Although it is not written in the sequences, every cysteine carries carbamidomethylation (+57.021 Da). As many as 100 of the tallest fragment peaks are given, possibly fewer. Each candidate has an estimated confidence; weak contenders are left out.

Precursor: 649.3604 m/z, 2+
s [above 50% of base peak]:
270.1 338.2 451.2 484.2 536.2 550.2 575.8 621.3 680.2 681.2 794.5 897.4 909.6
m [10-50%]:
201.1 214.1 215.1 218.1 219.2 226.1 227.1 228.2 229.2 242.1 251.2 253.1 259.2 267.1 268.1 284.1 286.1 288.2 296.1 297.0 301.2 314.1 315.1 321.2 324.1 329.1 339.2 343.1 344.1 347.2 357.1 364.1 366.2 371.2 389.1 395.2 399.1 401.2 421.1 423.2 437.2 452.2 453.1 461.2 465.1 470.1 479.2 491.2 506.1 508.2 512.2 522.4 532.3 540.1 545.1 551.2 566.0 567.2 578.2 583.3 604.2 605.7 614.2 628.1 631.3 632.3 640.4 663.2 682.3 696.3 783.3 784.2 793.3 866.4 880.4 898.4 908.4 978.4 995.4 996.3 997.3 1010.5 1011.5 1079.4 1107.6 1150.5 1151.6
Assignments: 270.1 [b3-H2O], 897.4 [y8], 484.2 [y4], 288.2 [b3], 1010.5 [y9], 783.3 [y7], 583.3 [y5], 640.4 [precursor-H2O^2+], 898.4 [y8 M+1], 218.1 [y2], 1011.5 [y9 M+1], 201.1 [y2-NH3], 329.1 [y3-H2O], 347.2 [y3], 696.3 [y6], 401.2 [b4], 784.2 [y7 M+1], 880.4 [y8-NH3]
Candidates, best first:
1. SSLLNSLVHEAK 0.99
PTMs: none
Precursor mass error: +1.9 ppm
Backbone bonds with an ion: 8 of 11
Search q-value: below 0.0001
Taxon: Bacillus subtilis
Stretches of unproven order: S1-L3, A11-K12

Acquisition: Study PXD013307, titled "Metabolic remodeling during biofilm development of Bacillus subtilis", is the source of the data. Origin (species): Bacillus subtilis subsp. subtilis NCIB 3610 = ATCC 6051 = DSM 10. The sample: strain: NCIB 3610; material: pellicle biofilm cells; time: 32 h. Protease: trypsin. Fragmentation: HCD. Fragments were measured at unit resolution, so match them within 0.5 m/z.